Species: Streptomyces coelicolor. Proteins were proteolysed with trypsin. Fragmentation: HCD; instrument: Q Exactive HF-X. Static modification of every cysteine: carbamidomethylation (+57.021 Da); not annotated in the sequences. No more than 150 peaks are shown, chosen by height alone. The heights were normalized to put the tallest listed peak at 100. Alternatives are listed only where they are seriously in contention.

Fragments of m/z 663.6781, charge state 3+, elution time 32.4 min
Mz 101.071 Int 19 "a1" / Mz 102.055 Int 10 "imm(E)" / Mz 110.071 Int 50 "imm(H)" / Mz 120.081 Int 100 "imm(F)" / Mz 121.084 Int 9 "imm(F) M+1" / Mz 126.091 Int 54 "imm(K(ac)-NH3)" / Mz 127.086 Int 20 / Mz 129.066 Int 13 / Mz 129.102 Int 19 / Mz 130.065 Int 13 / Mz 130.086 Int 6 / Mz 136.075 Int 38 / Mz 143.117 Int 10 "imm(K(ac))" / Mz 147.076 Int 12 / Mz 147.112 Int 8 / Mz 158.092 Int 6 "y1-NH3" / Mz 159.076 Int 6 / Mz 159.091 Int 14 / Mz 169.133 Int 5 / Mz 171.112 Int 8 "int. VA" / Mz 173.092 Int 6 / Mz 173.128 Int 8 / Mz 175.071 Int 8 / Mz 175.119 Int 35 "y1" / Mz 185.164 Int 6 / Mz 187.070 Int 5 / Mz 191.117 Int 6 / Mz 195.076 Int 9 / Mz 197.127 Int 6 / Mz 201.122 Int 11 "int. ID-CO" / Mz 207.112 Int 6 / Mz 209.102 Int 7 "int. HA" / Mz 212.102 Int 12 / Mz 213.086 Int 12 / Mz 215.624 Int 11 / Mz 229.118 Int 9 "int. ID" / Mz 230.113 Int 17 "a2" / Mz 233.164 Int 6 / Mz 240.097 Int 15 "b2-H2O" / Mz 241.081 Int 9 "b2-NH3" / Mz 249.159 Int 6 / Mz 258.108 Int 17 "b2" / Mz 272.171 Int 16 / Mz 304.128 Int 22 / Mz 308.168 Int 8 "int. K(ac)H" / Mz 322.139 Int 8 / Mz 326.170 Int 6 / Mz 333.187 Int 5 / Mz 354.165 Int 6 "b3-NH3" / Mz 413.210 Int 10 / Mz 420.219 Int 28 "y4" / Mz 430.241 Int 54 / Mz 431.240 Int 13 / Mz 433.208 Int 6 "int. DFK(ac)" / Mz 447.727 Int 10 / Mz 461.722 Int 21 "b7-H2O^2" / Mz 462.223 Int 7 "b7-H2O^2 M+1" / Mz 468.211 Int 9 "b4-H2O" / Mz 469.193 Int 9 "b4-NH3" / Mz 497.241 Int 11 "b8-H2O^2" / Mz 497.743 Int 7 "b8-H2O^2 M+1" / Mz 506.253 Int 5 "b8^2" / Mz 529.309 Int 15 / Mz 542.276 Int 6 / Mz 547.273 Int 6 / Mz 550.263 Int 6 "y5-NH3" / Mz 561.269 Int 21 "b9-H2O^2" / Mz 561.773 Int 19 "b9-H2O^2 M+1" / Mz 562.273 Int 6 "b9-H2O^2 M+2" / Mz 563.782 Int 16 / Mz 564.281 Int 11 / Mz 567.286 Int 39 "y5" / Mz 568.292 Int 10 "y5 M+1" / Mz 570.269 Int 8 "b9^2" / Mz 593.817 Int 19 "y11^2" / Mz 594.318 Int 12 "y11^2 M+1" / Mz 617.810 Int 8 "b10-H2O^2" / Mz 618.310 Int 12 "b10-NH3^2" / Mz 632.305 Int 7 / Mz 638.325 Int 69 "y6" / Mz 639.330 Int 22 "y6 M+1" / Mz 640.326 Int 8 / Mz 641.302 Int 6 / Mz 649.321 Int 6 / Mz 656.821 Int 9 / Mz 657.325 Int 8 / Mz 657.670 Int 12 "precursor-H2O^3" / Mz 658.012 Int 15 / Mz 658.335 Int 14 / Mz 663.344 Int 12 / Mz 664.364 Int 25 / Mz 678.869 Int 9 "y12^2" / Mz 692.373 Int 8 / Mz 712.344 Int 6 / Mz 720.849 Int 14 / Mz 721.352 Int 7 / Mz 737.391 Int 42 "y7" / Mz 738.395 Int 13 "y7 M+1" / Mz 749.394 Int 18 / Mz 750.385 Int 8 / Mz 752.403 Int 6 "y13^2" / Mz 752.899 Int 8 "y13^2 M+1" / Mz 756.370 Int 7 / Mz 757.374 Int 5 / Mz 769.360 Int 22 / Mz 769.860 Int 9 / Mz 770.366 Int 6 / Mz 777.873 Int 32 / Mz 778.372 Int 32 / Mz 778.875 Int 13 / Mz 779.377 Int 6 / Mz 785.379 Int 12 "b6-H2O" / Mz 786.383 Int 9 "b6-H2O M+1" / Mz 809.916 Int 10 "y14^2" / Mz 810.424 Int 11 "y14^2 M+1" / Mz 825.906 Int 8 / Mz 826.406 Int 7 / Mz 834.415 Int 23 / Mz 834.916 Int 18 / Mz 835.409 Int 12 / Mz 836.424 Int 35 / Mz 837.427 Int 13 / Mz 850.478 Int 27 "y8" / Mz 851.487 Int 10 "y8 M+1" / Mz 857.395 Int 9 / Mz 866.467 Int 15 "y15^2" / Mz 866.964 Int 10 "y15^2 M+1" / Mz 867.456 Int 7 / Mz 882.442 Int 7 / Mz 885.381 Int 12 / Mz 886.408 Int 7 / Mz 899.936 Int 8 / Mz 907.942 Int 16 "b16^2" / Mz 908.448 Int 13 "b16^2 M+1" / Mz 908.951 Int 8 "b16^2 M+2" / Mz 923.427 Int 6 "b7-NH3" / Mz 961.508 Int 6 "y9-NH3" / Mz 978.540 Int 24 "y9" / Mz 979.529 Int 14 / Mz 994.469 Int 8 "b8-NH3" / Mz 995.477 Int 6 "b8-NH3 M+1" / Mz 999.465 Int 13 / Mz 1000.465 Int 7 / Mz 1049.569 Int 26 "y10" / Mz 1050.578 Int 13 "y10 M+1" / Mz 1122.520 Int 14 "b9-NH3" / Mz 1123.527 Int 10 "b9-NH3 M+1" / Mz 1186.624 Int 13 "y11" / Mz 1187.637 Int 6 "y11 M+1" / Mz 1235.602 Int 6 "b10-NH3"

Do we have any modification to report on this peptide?
Yes. To report: acetylation on K6.

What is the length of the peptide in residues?
Residue count: 17.

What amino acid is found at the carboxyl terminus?
R, that is, arginine.

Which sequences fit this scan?
QEIDFK(ac)HAQLVAFGSTR
Match confidence: high

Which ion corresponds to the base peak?
m/z 120.081, ion imm(F), the immonium ion of phenylalanine.

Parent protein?
(R)-citramalate synthase (cimA, O86511), residues 69 to 85.

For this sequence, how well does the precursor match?
Error +0.5 ppm vs. calculated m/z 663.6778.